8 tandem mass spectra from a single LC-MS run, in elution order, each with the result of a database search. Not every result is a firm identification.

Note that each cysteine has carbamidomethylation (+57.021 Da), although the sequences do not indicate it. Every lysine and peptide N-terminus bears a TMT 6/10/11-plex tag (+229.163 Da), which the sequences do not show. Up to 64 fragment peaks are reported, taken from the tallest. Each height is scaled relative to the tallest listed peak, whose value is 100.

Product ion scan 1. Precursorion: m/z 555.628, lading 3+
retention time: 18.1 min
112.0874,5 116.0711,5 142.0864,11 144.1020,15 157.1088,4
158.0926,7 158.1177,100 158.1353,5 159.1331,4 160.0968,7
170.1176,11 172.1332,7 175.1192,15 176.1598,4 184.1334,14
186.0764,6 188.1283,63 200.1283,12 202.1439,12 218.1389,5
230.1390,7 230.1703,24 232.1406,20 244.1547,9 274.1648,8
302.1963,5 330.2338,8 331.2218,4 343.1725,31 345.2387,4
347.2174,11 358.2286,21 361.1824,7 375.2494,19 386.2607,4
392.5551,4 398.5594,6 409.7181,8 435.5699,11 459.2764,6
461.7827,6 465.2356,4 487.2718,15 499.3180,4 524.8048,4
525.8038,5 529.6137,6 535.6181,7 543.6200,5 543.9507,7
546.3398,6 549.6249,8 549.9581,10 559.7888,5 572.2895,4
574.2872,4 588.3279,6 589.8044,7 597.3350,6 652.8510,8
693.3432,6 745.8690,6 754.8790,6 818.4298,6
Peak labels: y1+ at 175.12, y2+ at 232.14, y3+ at 361.18, y8++ at 589.80, b1+ at 358.23, b2+ at 487.27, b7++ at 652.85, y1-H2O+ at 157.11, y1-NH3+ at 158.09, y3-H2O+ at 343.17, a1+ at 330.23, a2+ at 459.28, precursor-H2O+++ at 549.62, precursor-NH3+++ at 549.96, internal PVKPE[Cation:Ca] at 818.43, immonium R-NH3 at 112.09, tag ion at 230.17
Proposed peptides:
#1 QEPVKPEEGR with a calcium ion in place of two protons (+37.947 Da) (unlocalised): 0.90

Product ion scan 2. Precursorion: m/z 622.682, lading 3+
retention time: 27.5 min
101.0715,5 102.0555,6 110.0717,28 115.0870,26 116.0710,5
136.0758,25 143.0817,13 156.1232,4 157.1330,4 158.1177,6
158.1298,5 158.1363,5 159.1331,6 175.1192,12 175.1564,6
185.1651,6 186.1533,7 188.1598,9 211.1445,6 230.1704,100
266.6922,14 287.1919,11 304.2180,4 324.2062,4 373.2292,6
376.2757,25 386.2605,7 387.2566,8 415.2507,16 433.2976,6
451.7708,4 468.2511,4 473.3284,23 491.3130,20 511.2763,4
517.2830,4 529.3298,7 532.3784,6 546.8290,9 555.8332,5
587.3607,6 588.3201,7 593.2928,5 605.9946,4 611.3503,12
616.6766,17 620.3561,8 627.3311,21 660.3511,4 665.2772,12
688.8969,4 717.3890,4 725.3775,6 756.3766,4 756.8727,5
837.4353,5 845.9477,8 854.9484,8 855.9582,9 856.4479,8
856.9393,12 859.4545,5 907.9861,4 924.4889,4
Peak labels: y1+ at 376.28, y2+ at 473.33, y5++ at 555.83, y6++ at 620.36, b1+ at 287.19, b2+ at 415.25, b4+ at 627.33, b5+ at 756.38, y5-H2O++ at 546.83, y6-H2O++ at 611.35, y8-H2O++ at 717.39, a2+ at 387.26, precursor-H2O+++ at 616.68, immonium Q at 101.07, immonium E at 102.06, tag ion at 230.17
Proposed peptides:
#1 GQPDEELKPK + a calcium ion in place of two protons (+37.947 Da) (site open): 0.90

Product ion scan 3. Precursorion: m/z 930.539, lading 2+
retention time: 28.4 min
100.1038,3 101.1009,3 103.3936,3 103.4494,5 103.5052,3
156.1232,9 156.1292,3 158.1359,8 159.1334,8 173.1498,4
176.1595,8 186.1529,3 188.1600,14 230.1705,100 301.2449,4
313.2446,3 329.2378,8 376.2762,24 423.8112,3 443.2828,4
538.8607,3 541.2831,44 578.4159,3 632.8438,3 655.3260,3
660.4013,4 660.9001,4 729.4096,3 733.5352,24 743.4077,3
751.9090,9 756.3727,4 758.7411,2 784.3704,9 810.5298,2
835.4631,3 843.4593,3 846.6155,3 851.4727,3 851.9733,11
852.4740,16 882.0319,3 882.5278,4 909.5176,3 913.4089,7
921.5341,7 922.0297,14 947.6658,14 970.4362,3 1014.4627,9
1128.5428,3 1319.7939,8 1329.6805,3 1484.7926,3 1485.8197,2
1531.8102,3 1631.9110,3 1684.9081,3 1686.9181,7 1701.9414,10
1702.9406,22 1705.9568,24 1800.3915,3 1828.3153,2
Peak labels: y1+ at 376.28, y2+ at 733.54, y3+ at 846.62, y4+ at 947.67, y5++ at 538.86, y7+ at 1319.79, y7++ at 660.40, b1+ at 329.24, b3+ at 541.28, b4+ at 655.33, b5+ at 784.37, b6+ at 913.41, b7+ at 1014.46, b9+ at 1484.79, a1+ at 301.24, a5+ at 756.37, precursor-H2O++ at 921.53, precursor-NH3++ at 922.03, tag ion at 230.17, y7++ iso1 at 660.90
Proposed peptides:
#1 VD[Dehydrated]DNEETIKK: 0.45
#2 VDD[Dehydrated]NEETIKK: 0.45

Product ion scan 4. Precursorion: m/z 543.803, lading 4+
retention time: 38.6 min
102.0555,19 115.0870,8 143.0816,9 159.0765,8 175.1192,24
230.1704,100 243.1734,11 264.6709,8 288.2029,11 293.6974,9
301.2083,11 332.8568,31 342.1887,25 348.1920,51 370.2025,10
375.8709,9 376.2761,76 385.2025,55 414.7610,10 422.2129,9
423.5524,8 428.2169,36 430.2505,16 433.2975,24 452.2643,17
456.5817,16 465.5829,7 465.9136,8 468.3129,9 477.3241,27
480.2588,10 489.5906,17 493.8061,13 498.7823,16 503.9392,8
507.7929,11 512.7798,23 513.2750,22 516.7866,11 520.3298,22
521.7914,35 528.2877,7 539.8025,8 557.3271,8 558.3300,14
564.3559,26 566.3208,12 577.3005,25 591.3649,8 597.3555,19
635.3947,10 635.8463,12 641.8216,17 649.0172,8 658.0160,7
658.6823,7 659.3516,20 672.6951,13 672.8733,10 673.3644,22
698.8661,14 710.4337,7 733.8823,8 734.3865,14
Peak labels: y1+ at 376.28, y2+ at 477.32, y3+ at 564.36, y4+ at 635.39, b1+ at 301.21, b5++ at 512.78, b6++ at 577.30, b7++ at 641.82, b9++ at 733.88, immonium E at 102.06, tag ion at 230.17, b9++ iso1 at 734.39
Proposed peptides:
#1 AEQAKEEIAAASTK with a potassium ion in place of a proton (+37.956 Da) (unlocalised): 0.90

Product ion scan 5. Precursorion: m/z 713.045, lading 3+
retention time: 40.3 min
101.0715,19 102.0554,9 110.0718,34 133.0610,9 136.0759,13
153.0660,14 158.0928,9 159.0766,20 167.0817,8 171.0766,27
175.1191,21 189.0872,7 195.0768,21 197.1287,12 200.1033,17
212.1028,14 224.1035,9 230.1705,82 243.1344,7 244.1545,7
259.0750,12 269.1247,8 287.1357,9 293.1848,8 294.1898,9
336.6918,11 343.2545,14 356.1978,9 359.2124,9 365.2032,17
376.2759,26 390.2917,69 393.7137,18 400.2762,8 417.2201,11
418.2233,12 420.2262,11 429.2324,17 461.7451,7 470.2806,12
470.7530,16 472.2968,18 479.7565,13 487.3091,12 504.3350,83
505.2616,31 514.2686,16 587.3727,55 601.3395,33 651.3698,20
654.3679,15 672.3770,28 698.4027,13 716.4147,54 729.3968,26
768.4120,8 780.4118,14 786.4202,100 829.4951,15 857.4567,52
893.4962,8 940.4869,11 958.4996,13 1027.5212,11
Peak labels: y1+ at 376.28, b1+ at 343.25, b2+ at 472.30, b3+ at 601.34, b4+ at 672.38, b5+ at 729.40, b6+ at 786.42, b7+ at 857.46, b8+ at 958.50, b4-H2O+ at 654.37, b8-H2O+ at 940.49, b9-H2O+ at 1027.52, internal GGAT at 287.14, immonium Q at 101.07, immonium E at 102.06, tag ion at 230.17
Proposed peptides:
#1 LEEAGGATSVQIEMN[Deamidated]K picked at isotope +1: 0.50
#2 LEEAGGATSVQ[Deamidated]IEMNK picked at isotope +1: 0.20
#3 LEEAGGATSVQ[Deamidated]IEMN[Deamidated]K: 0.20

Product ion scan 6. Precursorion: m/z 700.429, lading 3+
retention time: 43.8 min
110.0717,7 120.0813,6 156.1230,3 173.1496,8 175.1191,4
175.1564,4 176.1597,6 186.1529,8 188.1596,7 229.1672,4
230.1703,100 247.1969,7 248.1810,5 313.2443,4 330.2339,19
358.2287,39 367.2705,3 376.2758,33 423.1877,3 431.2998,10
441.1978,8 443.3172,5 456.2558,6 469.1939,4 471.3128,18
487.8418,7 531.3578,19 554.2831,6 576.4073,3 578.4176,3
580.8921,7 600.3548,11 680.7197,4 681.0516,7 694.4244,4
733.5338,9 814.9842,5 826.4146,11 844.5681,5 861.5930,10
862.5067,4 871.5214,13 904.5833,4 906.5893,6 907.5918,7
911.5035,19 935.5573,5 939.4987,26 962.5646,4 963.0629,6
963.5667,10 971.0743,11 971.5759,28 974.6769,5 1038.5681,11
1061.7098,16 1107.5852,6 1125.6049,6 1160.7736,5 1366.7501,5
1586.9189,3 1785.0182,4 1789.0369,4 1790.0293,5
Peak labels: y1+ at 376.28, y2+ at 733.53, y2++ at 367.27, y3+ at 861.59, y3++ at 431.30, y4+ at 974.68, y4++ at 487.84, y5+ at 1061.71, y5++ at 531.36, y6+ at 1160.77, y6++ at 580.89, y10++ at 814.98, y11++ at 871.52, b1+ at 358.23, b2+ at 471.31, b3+ at 600.35, b5+ at 826.41, b6+ at 939.50, b7+ at 1038.57, b8+ at 1125.60, b10+ at 1366.75, b11++ at 862.51, y3-NH3+ at 844.57, b8-H2O+ at 1107.59, a1+ at 330.23, a2+ at 443.32, a6+ at 911.50, precursor-H2O+++ at 694.42, internal LED[Dehydrated]E at 469.19, tag ion at 230.17
Proposed peptides:
#1 QLED[Dehydrated]ELVSLQKK: 0.75
#2 QLEDE[Dehydrated]LVSLQKK: 0.15

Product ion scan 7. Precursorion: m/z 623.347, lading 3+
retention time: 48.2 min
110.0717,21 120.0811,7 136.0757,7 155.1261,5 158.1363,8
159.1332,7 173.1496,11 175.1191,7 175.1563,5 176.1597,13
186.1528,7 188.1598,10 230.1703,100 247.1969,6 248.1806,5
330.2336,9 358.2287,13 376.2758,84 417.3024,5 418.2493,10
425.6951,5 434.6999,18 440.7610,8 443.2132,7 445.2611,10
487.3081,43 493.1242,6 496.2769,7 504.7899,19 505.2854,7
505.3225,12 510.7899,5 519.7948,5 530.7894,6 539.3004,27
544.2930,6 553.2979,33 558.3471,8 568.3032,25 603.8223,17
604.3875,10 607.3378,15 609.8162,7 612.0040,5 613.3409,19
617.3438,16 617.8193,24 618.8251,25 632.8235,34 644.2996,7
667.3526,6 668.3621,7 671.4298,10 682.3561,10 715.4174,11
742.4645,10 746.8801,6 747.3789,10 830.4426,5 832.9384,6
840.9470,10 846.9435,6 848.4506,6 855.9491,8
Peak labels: y1+ at 376.28, y2+ at 505.32, y3+ at 604.39, y5++ at 443.21, b1+ at 358.23, b2+ at 445.26, b3+ at 558.35, b4+ at 671.43, b5+ at 742.46, y2-H2O+ at 487.31, y5-NH3++ at 434.70, a1+ at 330.23, precursor-H2O+++ at 617.34, tag ion at 230.17
Proposed peptides:
#1 QSILAIQNEVEK and a calcium ion in place of two protons (+37.947 Da), position not fixed by the fragments: 0.90

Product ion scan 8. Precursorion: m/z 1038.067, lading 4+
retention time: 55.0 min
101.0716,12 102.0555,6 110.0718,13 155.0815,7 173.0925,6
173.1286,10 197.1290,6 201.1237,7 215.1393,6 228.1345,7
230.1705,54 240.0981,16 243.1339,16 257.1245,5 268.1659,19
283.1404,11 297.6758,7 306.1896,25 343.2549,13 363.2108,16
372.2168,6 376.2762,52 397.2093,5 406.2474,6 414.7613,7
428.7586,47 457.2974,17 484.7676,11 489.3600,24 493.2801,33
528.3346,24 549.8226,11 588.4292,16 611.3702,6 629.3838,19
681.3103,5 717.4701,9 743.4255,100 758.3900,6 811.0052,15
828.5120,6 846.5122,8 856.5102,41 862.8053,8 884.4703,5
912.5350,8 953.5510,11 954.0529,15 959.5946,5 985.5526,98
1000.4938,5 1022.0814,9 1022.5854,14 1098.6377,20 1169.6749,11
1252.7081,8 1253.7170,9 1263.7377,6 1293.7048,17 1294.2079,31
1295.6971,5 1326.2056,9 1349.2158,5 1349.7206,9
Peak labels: y1+ at 376.28, y2+ at 489.36, y3+ at 588.43, y4+ at 717.47, y5+ at 846.51, y6+ at 959.59, b1+ at 343.25, b2+ at 457.30, b3+ at 528.33, b4+ at 629.38, b5+ at 743.43, b6+ at 856.51, b7+ at 985.55, b8+ at 1098.64, b9+ at 1169.67, b4-H2O+ at 611.37, b10-H2O+ at 1252.71, a6+ at 828.51, internal AT-H2O at 155.08, internal AT at 173.09, internal TV-CO at 173.13, internal TV at 201.12, internal IE-CO at 215.14, internal NI at 228.13, internal IE at 243.13, immonium Q at 101.07, immonium E at 102.06, immonium H at 110.07, tag ion at 230.17, b10-H2O+ iso1 at 1253.72
Proposed peptides:
#1 LNATNIELATVQP[Oxidation]GQNFHMFTKEELEEVIK picked at isotope +2: 0.65
#2 LNATNIELATVQPGQNFHM[Oxidation]FTKEELEEVIK picked at isotope +2: 0.25

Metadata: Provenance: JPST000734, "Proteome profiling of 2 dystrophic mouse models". Species sampled: Mus musculus. Experimental condition: strain: C57BL/6 background; material: tibialis anterior muscle; health: mixed: healthy and Duchenne muscular dystrophy models; time: 16 weeks of age; multiplexed genotypes: wild type, mdx, mdx52 (3 mice each); fraction: IEF fraction 66. Digestion of the proteins employed trypsin. Instrument: Q Exactive (fragmentation by HCD).